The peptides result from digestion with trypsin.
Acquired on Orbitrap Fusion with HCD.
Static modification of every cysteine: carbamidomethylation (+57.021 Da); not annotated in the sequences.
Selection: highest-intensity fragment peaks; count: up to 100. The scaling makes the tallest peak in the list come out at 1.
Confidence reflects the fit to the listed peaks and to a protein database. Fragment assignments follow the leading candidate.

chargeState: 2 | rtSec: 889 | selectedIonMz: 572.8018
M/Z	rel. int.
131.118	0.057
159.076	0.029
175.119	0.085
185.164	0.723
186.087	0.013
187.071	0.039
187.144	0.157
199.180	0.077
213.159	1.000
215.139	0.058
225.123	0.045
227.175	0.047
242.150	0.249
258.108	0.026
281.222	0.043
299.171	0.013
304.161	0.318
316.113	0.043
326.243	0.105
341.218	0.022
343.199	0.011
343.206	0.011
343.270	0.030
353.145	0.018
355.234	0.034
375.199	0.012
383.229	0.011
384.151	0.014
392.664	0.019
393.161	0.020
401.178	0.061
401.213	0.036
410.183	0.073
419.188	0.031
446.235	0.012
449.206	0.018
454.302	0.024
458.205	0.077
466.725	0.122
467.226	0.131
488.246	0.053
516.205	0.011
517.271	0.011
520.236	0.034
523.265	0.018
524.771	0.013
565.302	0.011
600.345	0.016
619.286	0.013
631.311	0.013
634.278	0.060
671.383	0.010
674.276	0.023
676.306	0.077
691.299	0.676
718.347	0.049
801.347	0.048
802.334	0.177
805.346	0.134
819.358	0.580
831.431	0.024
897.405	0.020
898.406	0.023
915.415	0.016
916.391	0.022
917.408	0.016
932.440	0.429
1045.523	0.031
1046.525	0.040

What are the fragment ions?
{"175.119": "y1+", "304.161": "y2+", "419.188": "y3+", "520.236": "y4+", "634.278": "y5+", "691.299": "y6+", "819.358": "y7+", "410.183": "y7++", "932.440": "y8+", "466.725": "y8++", "1045.523": "y9+", "523.265": "y9++", "213.159": "b2+", "326.243": "b3+", "454.302": "b4+", "401.178": "y3-H2O+", "674.276": "y6-NH3+", "801.347": "y7-H2O+", "802.334": "y7-NH3+", "915.415": "y8-NH3+", "185.164": "a2+", "186.087": "int(QG)", "199.180": "int(LI-CO)", "227.175": "int(LI)", "242.150": "int(IQ)", "299.171": "int(IQG)", "355.234": "int(LIQ)", "467.226": "y8++ isotope", "1046.525": "y9+ isotope"}

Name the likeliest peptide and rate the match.
VLIQGNTDER (0.99)
Probably mixed in: DAELSNAAAER, 2+, precursor 573.77. Ions: b2+ 187.071, b3+ 316.113, y3+ 375.199, y4+ 446.235, y5+ 517.271, y6+ 631.311, y7+ 718.347, y8+ 831.431